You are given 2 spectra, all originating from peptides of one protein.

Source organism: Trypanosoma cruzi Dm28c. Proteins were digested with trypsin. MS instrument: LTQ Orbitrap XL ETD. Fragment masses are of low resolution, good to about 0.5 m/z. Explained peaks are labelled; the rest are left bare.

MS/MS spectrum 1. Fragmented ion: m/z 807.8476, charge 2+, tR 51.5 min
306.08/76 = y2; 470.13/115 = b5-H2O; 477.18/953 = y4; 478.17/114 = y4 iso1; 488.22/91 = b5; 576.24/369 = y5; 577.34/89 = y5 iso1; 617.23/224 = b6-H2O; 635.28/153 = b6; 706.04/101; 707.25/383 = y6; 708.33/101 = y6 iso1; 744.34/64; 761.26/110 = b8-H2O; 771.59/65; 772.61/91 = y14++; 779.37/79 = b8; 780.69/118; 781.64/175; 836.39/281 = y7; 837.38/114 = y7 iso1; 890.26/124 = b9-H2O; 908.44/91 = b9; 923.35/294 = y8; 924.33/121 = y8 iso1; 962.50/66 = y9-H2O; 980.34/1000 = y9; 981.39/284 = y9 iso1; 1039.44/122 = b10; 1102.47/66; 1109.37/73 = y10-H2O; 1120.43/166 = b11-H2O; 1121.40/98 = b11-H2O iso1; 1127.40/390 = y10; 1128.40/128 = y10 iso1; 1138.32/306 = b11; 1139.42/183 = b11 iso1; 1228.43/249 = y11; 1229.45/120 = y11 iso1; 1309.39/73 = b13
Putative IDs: {"ADAETFGSEMVGNMR": "99%"}

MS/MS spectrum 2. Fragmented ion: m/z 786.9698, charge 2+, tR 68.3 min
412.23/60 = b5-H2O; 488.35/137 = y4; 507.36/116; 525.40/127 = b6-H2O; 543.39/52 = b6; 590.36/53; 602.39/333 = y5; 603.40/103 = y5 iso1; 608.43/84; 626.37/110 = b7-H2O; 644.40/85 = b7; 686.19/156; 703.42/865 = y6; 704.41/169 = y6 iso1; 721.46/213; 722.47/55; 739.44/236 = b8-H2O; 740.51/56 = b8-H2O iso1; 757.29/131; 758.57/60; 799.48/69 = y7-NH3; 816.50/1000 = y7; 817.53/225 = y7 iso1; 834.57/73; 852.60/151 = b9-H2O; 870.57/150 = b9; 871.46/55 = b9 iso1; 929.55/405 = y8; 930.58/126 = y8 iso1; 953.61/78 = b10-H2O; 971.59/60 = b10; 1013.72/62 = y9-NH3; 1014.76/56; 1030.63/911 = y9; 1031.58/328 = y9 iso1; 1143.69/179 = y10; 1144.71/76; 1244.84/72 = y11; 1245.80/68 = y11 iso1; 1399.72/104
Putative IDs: {"AIGSTITLITNSLIR": "99%"}

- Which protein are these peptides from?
  Kinesin (TCDM_02002, V5BN65).

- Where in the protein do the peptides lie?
  AIGSTITLITNSLIR (57-71), ADAETFGSEMVGNMR (293-307).

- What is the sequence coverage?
  30/324 residues (9%).